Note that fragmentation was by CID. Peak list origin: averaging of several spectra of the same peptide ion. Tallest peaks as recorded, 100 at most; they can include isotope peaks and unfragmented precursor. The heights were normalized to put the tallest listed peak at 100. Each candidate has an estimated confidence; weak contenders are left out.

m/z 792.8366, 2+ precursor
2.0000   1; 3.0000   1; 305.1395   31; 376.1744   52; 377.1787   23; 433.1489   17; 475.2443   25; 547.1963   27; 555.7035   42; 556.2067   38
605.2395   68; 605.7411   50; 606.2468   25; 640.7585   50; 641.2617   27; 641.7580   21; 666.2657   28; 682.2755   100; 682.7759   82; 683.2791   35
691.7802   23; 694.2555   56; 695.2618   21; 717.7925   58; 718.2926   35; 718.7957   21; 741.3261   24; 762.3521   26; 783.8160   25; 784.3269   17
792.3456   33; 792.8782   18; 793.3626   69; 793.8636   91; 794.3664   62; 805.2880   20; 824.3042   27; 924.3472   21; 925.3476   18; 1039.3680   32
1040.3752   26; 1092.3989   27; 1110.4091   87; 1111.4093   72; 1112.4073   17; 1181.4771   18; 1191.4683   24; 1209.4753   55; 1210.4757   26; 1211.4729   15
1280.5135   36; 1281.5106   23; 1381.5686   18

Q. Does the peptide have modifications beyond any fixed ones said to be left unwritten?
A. No, none to report.

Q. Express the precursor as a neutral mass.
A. 1583.659 Da, which is the difference m/z − 1.00728 multiplied by 2.

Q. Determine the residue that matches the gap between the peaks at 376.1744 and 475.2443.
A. The gap equals 99.0699 and corresponds to valine (V), which has a residue mass of 99.0684.

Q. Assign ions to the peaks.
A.
mz,ion
305.1395,y3
376.1744,y4
377.1787,y4 M+1
433.1489,b4
475.2443,y5
547.1963,b6
666.2657,a7
694.2555,b7
695.2618,b7 M+1
762.3521,y8
783.8160,precursor-H2O^2
784.3269,precursor-H2O^2 M+1
805.2880,b8-H2O
924.3472,b9
925.3476,b9 M+1
1039.3680,b10
1040.3752,b10 M+1
1092.3989,b11-H2O
1110.4091,b11
1111.4093,b11 M+1
1112.4073,b11 M+2
1181.4771,a12
1191.4683,b12-H2O
1209.4753,b12
1210.4757,b12 M+1
1211.4729,b12 M+2
1280.5135,b13
1281.5106,b13 M+1
1381.5686,b14

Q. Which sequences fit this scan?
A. TDSEGGFETDAVATAN (0.99)

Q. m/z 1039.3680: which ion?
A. The signal at m/z 1039.3680 corresponds to b10, namely the first 10 residues (TDSEGGFETD), charge 1+.

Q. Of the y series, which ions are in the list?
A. y3, y4, y5 and y8.

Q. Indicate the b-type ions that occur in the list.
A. b4, b6, b7, b9, b10, b11, b12, b13 and b14.